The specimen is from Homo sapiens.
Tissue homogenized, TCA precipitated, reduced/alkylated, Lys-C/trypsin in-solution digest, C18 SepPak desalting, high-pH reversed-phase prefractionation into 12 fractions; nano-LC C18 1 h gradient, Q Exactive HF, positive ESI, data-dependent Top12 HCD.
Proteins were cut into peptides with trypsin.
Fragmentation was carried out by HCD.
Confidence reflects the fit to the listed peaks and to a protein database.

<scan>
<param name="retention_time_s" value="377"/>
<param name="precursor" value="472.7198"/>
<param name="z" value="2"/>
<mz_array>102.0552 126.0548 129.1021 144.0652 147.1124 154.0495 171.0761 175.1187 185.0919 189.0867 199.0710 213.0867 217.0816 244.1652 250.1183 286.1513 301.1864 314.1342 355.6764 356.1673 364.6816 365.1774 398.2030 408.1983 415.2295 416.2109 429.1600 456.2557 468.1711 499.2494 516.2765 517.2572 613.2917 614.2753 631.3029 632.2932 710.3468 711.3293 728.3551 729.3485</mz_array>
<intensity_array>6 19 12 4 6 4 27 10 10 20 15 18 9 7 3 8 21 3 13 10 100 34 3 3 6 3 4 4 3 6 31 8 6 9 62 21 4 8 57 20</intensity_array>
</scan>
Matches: {"ESPDTNGPK": "confident"}
Mods: none
Formula: C38H61N11O17
Theoretical neutral mass: 943.4247 Da
Explained intensity: 73%
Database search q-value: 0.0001
Protein match: A-kinase anchor protein 12 (AKAP12, Q02952)
Precursor neutral mass: 943.425 Da
Identified fragments: 147.1124 = y1 +K; 244.1652 = y2 +P; 301.1864 = y3 +G; 415.2295 = y4 +N; 516.2765 = y5 +T; 631.3029 = y6 +D; 728.3551 = y7 +P; 364.6816 = y7^2; 408.1983 = y8^2 +S; 217.0816 = b2 +ES; 314.1342 = b3 +P; 429.1600 = b4 +D; 129.1021 = y1-H2O; 398.2030 = y4-NH3; 499.2494 = y5-NH3; 613.2917 = y6-H2O; 614.2753 = y6-NH3; 710.3468 = y7-H2O; 711.3293 = y7-NH3; 355.6764 = y7-H2O^2; 356.1673 = y7-NH3^2; 199.0710 = b2-H2O; 102.0552 = a1; 189.0867 = a2; 185.0919 = int. SP; 213.0867 = int. PD